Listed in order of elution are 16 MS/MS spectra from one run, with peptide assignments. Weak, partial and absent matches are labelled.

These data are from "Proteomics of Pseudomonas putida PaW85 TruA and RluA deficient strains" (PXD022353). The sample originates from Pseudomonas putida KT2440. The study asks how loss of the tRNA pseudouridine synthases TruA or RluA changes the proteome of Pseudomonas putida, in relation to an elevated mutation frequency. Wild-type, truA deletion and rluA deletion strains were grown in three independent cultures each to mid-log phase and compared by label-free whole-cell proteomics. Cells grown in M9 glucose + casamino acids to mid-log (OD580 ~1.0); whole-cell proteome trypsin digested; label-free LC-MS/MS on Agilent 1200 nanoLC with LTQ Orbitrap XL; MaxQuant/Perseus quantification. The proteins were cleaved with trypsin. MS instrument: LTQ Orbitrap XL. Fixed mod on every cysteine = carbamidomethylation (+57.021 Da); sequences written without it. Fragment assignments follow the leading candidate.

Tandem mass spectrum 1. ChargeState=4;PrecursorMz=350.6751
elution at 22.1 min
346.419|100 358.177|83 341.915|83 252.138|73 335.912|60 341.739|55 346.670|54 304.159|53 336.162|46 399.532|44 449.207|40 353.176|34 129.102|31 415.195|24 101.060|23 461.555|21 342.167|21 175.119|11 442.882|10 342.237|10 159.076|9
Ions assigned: 159.076 [a2]; 175.119 [y1]; 252.138 [y4(2+)]; 304.159 [y10(4+)]; 346.419 [prec-NH3(4+)]; 346.670 [prec-NH3(4+) 13C]; 353.176 [y9(3+)]; 358.177 [y6(2+)]
Call: GERGERPDRGDR (90%)
Elemental formula: C53H90N24O21 | Theoretical neutral mass: 1398.6712 Da | Precursor error: +0.0 ppm | Neutral mass: 1398.671 Da

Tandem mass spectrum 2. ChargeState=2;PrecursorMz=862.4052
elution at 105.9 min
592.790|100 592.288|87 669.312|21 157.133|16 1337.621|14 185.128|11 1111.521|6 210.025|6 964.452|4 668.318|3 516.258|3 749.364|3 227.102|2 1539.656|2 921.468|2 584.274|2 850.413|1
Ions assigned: 157.133 [a2]; 185.128 [b2]; 669.312 [y12(2+)]; 749.364 [y7]; 850.413 [y8]; 964.452 [y9]; 1111.521 [y10]; 1337.621 [y12]; 1539.656 [y14]
Call: AISDPEFNTGTVETDK (90%)
Elemental formula: C73H114N18O30 | Theoretical neutral mass: 1722.7948 Da | Precursor error: +0.6 ppm | Neutral mass: 1722.796 Da

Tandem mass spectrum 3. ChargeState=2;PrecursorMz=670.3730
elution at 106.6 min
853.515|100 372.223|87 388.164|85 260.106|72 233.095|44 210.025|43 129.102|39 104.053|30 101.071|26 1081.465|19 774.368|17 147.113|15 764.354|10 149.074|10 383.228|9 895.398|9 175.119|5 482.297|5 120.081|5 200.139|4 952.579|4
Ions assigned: 101.071 [imm. Q]; 104.053 [imm. M]; 129.102 [y1-H2O]; 147.113 [y1]; 260.106 [b2]; 372.223 [y4]; 383.228 [internal VPSV]; 388.164 [b3]; 482.297 [internal PSVVV]; 853.515 [y9]; 952.579 [y10]
Call: MQQVPSVVVPAGK (90%)
Elemental formula: C59H102N16O17S | Theoretical neutral mass: 1338.7330 Da | Precursor error: -1.1 ppm | Neutral mass: 1338.731 Da

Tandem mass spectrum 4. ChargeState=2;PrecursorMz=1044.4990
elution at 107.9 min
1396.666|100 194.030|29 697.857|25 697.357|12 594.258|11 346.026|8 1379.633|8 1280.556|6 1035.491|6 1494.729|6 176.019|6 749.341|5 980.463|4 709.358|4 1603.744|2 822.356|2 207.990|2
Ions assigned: 594.258 [y5]; 709.358 [b7]; 822.356 [y7]; 980.463 [y18(2+)]; 1035.491 [prec-H2O(2+)]; 1280.556 [y11]; 1379.633 [y12]; 1494.729 [b14]; 1603.744 [y14]
Call: KGGEISHVESEIEVSCEAK (90%)
Elemental formula: C86H142N24O34S | Theoretical neutral mass: 2086.9841 Da | Precursor error: -0.3 ppm | Neutral mass: 2086.983 Da

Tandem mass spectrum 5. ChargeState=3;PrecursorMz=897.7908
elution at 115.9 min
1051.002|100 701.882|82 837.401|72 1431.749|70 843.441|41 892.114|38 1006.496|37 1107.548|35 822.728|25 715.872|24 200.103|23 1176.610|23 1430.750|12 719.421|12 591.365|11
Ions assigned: 591.365 [b5]; 719.421 [b6]; 837.401 [y15(2+)]; 843.441 [b15(2+)]; 892.114 [prec-NH3(3+)]; 1006.496 [y9]; 1051.002 [y19(2+)]; 1107.548 [y20(2+)]
Call: LINHIQLADNPGRNEPGTGEINYR (60%)
Neutral mass: 2690.351 Da

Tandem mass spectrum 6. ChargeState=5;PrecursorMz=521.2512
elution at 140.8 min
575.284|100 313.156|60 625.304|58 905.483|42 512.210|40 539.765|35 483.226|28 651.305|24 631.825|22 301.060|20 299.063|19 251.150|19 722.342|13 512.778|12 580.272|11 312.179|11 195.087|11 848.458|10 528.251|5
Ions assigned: 251.150 [b2]; 312.179 [y2]; 313.156 [y5(2+)]; 483.226 [b8(2+)]; 512.210 [y9-H2O(2+)]; 528.251 [y4]; 539.765 [b9(2+)]; 575.284 [b10(2+)]; 625.304 [y5]; 631.825 [b11(2+)]
Call: HLEERGDQLAIIWEGDDPSEHR (90%)
Elemental formula: C111H168N34O39 | Theoretical neutral mass: 2601.2208 Da | Precursor error: -0.5 ppm | Neutral mass: 2601.220 Da

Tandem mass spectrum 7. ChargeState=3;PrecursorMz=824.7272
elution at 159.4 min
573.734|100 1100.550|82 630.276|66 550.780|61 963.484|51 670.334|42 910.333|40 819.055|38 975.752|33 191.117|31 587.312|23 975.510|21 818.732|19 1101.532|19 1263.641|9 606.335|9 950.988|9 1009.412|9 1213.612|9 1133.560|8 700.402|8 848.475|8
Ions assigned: 550.780 [y10(2+)]; 573.734 [b9(2+)]; 606.335 [y6]; 630.276 [b10(2+)]; 818.732 [prec-H2O(3+)]; 819.055 [prec-NH3(3+)]; 848.475 [y8]; 910.333 [b7]; 963.484 [y9]; 1009.412 [b8]; 1100.550 [y10]; 1213.612 [y11]
Call: EACDRYDVHLIHDEIAVGFGR (90%)
Elemental formula: C107H162N32O34S | Theoretical neutral mass: 2471.1652 Da | Precursor error: -2.2 ppm | Neutral mass: 2471.160 Da

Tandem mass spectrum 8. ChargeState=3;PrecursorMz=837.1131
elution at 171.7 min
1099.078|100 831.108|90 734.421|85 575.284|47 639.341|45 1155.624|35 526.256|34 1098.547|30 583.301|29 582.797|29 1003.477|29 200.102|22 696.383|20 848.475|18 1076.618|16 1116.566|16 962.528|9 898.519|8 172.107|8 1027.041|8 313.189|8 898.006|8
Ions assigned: 172.107 [a2]; 200.102 [b2]; 313.189 [b3]; 575.284 [y5]; 734.421 [y13(2+)]; 831.108 [prec-H2O(3+)]; 848.475 [y15(2+)]; 898.006 [y16(2+)]; 962.528 [y17(2+)]; 1027.041 [y18(2+)]; 1099.078 [y20(2+)]; 1155.624 [y21(2+)]
Call: QAIGSEEVIDVRPADLLKPEMAK (90%)
Elemental formula: C109H185N29O36S | Theoretical neutral mass: 2508.3258 Da | Precursor error: -3.3 ppm | Neutral mass: 2508.317 Da

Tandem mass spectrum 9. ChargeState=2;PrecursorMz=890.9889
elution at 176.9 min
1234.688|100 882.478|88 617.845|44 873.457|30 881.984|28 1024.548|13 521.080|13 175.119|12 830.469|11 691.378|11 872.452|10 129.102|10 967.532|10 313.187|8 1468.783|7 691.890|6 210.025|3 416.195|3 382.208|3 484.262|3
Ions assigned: 175.119 [y1]; 313.187 [b3]; 382.208 [b4-H2O]; 484.262 [y9(2+)]; 617.845 [y12(2+)]; 691.378 [y13(2+)]; 830.469 [y8]; 881.984 [prec-H2O(2+)]; 882.478 [prec-NH3(2+)]; 967.532 [y9]; 1024.548 [y10]; 1234.688 [y12]; 1468.783 [y14]
Call: QALSFPLGHGALELATR (90%)
Elemental formula: C80H129N23O23 | Theoretical neutral mass: 1779.9632 Da | Precursor error: +0.0 ppm | Neutral mass: 1779.963 Da

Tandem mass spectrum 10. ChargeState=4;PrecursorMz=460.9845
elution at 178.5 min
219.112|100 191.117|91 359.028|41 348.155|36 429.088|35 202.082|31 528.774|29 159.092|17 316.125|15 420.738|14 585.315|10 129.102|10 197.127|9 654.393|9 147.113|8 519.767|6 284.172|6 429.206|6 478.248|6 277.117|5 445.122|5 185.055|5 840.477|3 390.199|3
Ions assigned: 129.102 [y1-H2O]; 147.113 [y1]; 159.092 [imm. W]; 185.055 [b2-NH3]; 202.082 [b2]; 284.172 [y2]; 316.125 [b3]; 420.738 [y6(2+)]; 429.206 [b4]; 478.248 [y7(2+)]; 519.767 [y8-H2O(2+)]; 528.774 [y8(2+)]; 585.315 [y9(2+)]; 654.393 [y5]; 840.477 [y6]
Call: SNNLDQLTDWLKEHK (99%)
Elemental formula: C80H125N23O27 | Theoretical neutral mass: 1839.9115 Da | Precursor error: -1.4 ppm | Neutral mass: 1839.909 Da

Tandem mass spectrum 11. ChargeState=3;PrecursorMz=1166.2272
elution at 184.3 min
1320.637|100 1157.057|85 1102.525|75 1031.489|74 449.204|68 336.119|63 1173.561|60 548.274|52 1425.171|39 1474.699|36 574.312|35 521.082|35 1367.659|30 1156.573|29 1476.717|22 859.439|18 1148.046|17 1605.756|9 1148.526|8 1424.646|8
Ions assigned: 336.119 [b3]; 449.204 [b4]; 548.274 [b5]; 574.312 [y4]; 859.439 [y7]; 1031.489 [y9]; 1102.525 [y10]; 1173.561 [y11]; 1320.637 [y12]; 1476.717 [y14]; 1605.756 [y15]
Call: DGYLVVSGSREGNATATNVEGVFAAGDVADHVYR (90%)
Elemental formula: C150H230N44O53 | Theoretical neutral mass: 3495.6655 Da | Precursor error: -1.6 ppm | Neutral mass: 3495.660 Da

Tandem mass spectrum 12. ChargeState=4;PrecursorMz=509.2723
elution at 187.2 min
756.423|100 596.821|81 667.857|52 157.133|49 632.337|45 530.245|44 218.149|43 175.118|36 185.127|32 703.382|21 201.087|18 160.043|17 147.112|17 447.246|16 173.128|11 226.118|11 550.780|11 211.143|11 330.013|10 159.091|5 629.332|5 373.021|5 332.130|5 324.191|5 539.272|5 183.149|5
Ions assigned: 147.112 [y1]; 157.133 [a2]; 185.127 [b2]; 201.087 [internal AE]; 218.149 [y2]; 332.130 [internal AEM]; 447.246 [y8(2+)]; 596.821 [y11(2+)]; 629.332 [b6]; 632.337 [y12(2+)]; 667.857 [y13(2+)]; 756.423 [y7]
Call: ALAEMLAAAGLEHPAQLEAK (90%)
Elemental formula: C89H148N24O28S | Theoretical neutral mass: 2033.0616 Da | Precursor error: -0.7 ppm | Neutral mass: 2033.060 Da

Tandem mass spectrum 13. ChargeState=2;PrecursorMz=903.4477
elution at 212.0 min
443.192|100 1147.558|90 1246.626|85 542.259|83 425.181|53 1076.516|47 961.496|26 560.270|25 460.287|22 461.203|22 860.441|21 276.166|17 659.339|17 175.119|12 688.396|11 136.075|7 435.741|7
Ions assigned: 175.119 [y1]; 276.166 [y2]; 443.192 [b4-H2O]; 460.287 [y4]; 461.203 [b4]; 542.259 [b5-H2O]; 560.270 [b5]; 659.339 [b6]; 688.396 [y6]; 860.441 [y8]; 961.496 [y9]; 1076.516 [y10]; 1147.558 [y11]; 1246.626 [y12]
Call: (-17.03)-QFTTVVADTGDLDAITR (99%)
Elemental formula: C78H124N20O29 | Theoretical neutral mass: 1804.8843 Da | Precursor error: -1.9 ppm | Neutral mass: 1804.881 Da

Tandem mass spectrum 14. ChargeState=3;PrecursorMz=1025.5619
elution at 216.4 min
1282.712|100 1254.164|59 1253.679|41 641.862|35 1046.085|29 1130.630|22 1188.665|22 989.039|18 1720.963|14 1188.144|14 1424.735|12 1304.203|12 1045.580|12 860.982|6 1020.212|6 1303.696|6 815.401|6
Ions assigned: 641.862 [y11(2+)]; 815.401 [b7]; 860.982 [y15(2+)]; 989.039 [y18(2+)]; 1045.580 [y19(2+)]; 1046.085 [y19(2+) 13C]; 1130.630 [y21(2+)]; 1188.144 [y22(2+)]; 1253.679 [y23(2+)]; 1282.712 [y11]; 1720.963 [y15]
Call: VKNQVMDGLLAANPIEVPKALLENEVNR (90%)
Elemental formula: C134H228N38O42S | Theoretical neutral mass: 3073.6594 Da | Precursor error: +1.5 ppm | Neutral mass: 3073.664 Da

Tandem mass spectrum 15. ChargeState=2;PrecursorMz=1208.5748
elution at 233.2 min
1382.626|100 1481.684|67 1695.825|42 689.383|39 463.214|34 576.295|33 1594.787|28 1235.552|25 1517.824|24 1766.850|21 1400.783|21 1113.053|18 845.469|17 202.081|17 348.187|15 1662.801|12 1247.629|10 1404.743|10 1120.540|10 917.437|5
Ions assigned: 202.081 [b2]; 348.187 [y3]; 463.214 [y4]; 576.295 [y5]; 689.383 [y6]; 845.469 [y8]; 917.437 [b9-H2O]; 1120.540 [y10]; 1235.552 [y11]; 1382.626 [y12]; 1481.684 [y13]; 1594.787 [y14]; 1695.825 [y15]; 1766.850 [y16]
Call: SNLGDYATLVFDCDGVLLDSNK (99%)
Elemental formula: C104H162N26O38S | Theoretical neutral mass: 2415.1264 Da | Precursor error: +3.6 ppm | Neutral mass: 2415.135 Da

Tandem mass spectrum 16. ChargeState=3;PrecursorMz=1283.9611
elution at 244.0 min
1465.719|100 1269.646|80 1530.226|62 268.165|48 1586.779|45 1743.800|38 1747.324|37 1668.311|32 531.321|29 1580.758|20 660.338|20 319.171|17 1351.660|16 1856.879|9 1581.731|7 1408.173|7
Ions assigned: 268.165 [b3-H2O]; 319.171 [y3]; 531.321 [y5]; 660.338 [b7-H2O]; 1269.646 [y22(2+)]; 1408.173 [y24(2+)]; 1465.719 [y13]; 1530.226 [y26(2+)]; 1580.758 [y14]; 1586.779 [y27(2+)]; 1668.311 [y28(2+)]; 1743.800 [y15]; 1747.324 [y30(2+)]; 1856.879 [y16]
Call: ATLAGTYLEDNYPDVEIKLYDTQENAYLDLVSGR (90%)
Elemental formula: C171H261N41O60 | Theoretical neutral mass: 3848.8632 Da | Precursor error: -0.5 ppm | Neutral mass: 3848.861 Da